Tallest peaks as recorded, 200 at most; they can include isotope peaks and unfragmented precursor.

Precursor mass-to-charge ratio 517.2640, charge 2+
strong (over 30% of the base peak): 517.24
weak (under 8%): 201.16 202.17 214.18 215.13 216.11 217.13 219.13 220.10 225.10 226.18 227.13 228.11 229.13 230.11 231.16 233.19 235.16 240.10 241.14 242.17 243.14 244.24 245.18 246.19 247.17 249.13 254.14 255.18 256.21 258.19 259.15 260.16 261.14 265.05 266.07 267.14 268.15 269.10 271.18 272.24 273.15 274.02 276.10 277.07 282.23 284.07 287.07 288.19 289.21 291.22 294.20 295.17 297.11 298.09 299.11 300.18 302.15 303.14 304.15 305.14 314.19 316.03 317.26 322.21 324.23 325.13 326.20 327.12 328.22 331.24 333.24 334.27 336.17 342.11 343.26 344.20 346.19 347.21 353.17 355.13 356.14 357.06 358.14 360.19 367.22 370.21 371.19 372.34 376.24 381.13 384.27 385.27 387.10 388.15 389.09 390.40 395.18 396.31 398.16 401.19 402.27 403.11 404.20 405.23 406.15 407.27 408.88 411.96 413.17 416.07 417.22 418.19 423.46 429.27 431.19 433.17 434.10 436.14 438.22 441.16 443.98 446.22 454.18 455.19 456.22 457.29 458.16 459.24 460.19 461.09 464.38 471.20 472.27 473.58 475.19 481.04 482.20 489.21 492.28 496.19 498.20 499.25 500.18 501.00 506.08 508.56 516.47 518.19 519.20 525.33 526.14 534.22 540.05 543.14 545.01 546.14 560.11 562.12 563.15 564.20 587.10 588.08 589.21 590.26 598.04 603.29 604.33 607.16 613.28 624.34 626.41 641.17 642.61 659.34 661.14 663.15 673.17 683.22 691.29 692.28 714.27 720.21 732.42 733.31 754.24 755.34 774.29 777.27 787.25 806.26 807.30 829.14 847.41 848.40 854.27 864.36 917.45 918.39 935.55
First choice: DADEPVFIK
Probability: 99%
Modifications: none
Share of listed intensity explained: 6%
Bond coverage: 5 of 8
Organism: Bacillus subtilis
Assignments: y2 at 260.16; y3 at 407.27; y5 at 603.29; y6 at 732.42; y7 at 847.41; b7 at 774.29; b3-H2O at 284.07; a5 at 500.18; y5 isotope at 604.33; y6 isotope at 733.31; y7 isotope at 848.40

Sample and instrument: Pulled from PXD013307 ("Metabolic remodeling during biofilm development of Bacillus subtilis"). The biological source of the sample is Bacillus subtilis subsp. subtilis NCIB 3610 = ATCC 6051 = DSM 10. The sample: strain: NCIB 3610; material: pellicle biofilm cells; time: 28 h. Protein digestion was performed with trypsin. How were the ions fragmented? By HCD. Fragment tolerance: 0.5 m/z.